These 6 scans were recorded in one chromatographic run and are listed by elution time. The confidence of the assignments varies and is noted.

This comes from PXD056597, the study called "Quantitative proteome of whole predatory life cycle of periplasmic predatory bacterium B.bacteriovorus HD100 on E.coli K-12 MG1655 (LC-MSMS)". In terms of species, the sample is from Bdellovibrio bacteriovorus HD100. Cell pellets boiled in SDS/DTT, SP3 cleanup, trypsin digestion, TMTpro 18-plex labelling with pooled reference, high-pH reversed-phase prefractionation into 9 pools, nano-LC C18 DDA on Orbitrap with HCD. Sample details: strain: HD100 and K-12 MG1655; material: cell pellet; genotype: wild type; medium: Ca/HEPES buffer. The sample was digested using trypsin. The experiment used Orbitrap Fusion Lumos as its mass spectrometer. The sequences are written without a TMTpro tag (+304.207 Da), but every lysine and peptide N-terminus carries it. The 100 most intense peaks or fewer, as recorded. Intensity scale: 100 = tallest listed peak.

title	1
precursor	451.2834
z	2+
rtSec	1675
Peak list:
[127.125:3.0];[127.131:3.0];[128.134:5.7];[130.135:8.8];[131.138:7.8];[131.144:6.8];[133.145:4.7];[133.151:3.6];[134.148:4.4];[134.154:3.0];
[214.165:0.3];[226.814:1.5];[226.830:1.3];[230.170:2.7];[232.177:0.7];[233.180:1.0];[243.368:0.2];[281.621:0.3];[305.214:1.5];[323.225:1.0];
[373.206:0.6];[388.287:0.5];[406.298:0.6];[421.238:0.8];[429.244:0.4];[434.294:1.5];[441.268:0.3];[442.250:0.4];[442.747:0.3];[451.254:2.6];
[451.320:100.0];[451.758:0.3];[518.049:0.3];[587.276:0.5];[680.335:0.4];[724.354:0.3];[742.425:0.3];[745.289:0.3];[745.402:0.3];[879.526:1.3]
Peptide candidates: not identified

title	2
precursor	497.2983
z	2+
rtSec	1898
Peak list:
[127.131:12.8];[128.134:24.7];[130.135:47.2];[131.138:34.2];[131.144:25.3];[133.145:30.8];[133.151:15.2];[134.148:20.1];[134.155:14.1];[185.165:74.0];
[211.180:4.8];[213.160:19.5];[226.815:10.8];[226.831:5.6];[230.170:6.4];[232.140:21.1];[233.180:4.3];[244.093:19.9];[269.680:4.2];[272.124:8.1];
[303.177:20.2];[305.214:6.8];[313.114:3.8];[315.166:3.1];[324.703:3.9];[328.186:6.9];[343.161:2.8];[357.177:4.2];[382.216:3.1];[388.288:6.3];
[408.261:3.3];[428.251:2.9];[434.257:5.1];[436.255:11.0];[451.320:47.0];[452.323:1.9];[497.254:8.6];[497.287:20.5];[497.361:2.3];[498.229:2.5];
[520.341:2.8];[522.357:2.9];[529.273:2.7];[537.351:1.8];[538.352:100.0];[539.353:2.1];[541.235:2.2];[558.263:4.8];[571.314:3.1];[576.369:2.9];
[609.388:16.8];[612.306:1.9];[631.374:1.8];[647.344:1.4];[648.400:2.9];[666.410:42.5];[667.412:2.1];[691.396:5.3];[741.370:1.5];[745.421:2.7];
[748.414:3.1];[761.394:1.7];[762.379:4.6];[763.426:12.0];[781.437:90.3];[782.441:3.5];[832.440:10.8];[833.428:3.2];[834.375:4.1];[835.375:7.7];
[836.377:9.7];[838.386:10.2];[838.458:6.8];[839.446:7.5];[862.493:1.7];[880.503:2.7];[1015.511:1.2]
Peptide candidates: not identified

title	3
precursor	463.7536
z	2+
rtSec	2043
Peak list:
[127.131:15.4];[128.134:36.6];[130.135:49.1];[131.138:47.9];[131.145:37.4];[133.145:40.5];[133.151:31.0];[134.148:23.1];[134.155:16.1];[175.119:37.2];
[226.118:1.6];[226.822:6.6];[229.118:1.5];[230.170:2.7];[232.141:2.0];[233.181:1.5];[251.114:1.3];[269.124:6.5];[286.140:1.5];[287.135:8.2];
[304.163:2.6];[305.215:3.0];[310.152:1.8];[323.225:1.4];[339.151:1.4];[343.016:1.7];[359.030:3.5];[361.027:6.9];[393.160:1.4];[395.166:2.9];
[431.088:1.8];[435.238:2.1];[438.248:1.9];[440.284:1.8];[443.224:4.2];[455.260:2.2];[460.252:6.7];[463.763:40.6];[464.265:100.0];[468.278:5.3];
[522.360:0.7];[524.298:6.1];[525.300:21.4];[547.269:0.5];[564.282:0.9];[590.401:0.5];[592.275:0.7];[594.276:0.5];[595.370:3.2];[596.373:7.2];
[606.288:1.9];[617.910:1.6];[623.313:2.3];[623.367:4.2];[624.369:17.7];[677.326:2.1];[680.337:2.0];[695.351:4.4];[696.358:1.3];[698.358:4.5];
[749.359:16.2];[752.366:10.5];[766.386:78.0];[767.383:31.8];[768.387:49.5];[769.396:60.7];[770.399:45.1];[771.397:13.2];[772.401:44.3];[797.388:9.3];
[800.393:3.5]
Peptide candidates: unassigned

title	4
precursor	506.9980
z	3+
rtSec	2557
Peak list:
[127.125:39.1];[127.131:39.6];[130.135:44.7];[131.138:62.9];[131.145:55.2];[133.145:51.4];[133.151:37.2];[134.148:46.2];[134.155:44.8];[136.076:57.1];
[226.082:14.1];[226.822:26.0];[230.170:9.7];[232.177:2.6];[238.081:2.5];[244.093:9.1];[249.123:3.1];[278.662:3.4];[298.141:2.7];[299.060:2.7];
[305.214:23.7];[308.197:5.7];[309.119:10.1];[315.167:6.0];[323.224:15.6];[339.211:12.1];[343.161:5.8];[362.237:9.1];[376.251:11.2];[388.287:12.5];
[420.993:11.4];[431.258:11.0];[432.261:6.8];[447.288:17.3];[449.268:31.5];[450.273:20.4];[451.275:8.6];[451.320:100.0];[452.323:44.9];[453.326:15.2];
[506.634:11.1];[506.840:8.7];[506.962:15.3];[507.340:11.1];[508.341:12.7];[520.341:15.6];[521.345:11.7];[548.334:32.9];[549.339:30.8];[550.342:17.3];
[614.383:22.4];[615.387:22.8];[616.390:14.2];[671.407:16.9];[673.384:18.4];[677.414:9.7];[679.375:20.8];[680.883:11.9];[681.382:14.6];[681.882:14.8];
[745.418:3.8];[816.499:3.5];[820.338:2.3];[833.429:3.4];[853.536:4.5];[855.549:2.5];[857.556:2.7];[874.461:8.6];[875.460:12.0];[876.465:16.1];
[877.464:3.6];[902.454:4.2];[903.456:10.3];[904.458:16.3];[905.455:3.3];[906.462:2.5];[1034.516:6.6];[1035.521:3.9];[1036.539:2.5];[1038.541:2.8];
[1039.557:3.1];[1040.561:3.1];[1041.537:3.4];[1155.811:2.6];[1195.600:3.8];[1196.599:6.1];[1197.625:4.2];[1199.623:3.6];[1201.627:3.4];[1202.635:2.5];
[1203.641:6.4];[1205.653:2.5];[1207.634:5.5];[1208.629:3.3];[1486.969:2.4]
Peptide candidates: none found

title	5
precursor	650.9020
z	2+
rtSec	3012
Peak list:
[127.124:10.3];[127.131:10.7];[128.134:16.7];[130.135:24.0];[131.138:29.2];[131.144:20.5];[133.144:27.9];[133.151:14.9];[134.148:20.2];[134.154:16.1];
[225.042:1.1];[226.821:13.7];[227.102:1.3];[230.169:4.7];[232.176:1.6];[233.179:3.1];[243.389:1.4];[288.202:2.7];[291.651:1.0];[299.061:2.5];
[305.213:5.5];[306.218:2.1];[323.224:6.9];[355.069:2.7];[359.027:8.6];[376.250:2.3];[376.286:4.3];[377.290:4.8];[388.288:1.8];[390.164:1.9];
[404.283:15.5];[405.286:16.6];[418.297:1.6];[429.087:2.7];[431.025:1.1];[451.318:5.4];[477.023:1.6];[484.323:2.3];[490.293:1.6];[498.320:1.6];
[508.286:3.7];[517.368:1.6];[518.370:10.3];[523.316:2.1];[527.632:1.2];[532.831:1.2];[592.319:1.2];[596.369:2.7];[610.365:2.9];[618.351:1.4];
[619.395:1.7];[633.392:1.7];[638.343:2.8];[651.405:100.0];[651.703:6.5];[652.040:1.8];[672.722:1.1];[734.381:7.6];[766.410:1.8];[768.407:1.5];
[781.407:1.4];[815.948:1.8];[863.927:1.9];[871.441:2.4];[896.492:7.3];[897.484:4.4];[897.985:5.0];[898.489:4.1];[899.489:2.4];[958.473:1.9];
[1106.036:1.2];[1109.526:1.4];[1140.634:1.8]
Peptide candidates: unknown

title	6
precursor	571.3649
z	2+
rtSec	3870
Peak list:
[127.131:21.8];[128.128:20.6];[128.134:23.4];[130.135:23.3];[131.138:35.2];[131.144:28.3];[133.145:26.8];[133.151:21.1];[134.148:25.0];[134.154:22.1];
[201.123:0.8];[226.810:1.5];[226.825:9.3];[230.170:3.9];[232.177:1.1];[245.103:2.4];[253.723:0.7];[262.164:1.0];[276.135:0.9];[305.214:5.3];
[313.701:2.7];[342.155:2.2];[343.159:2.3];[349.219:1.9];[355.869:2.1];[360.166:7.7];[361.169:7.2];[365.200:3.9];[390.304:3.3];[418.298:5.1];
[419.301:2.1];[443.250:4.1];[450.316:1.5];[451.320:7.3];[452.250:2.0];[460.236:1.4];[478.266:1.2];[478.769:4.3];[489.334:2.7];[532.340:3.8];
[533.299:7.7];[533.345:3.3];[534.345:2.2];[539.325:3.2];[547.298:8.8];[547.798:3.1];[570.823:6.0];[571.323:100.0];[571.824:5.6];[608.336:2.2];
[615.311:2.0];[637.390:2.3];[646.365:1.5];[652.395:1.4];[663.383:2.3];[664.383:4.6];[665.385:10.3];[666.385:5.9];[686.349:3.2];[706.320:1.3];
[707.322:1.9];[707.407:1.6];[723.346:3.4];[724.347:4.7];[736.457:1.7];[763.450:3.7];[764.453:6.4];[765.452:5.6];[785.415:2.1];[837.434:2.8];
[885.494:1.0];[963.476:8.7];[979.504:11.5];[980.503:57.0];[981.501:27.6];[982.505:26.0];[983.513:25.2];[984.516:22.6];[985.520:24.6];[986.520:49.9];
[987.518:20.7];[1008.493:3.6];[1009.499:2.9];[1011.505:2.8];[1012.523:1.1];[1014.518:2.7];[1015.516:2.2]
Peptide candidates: unknown